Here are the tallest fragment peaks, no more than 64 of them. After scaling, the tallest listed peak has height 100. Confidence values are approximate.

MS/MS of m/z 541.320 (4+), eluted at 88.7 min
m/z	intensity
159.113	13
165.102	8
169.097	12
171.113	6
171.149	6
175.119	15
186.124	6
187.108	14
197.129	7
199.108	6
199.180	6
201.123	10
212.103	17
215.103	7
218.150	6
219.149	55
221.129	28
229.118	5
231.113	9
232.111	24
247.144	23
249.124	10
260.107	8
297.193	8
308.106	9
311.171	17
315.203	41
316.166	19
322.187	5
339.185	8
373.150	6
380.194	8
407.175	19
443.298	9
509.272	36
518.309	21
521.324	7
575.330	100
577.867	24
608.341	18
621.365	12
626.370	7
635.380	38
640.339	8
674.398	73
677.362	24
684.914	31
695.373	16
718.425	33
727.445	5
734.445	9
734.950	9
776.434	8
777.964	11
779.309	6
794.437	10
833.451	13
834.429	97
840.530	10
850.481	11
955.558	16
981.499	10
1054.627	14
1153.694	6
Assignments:
218.150 → y2
315.203 → y3
443.298 → y4
521.324 → y9 2+
577.867 → y10 2+
635.380 → y11 2+
684.914 → y12 2+
734.445 → y13 2+
777.964 → y14 2+
197.129 → b2
509.272 → b5
608.341 → b6
695.373 → b7
794.437 → b8
201.123 → y2-NH3
297.193 → y3-H2O
626.370 → y11-H2O 2+
677.362 → b7-H2O
776.434 → b8-H2O
311.171 → int. PNV
734.950 → y13 2+ isotope
Peptide candidates:
  VPTPNVSVVDLTVRLEKPAK: secure
PTMs: none; Molecular formula: C97H168N26O29; Explained intensity: 31%; Measured neutral mass: 2161.251 Da

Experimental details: organism=Dicentrarchus labrax. Conditions of this sample: material: liver; time: 85 days of feeding. Protein cleavage by trypsin. Analysis was carried out on Q Exactive.